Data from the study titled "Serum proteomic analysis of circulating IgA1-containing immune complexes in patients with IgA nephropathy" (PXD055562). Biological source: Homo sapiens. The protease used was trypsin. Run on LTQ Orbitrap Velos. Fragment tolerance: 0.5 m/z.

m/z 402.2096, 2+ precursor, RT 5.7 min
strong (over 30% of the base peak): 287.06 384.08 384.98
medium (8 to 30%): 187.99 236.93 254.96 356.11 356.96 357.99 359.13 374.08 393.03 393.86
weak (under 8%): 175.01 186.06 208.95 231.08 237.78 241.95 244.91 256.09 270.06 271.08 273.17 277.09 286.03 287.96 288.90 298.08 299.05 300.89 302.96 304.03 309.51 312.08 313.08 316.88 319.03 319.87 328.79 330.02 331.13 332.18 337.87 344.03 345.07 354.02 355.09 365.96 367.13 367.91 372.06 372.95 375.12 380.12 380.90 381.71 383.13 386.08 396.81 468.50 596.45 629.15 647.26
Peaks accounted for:
ion	m/z
p-H2O++	393.03
Call: PGTEMLR - possible; alternatively AARGEGSR - unlikely
The fragments do not clearly separate these candidates.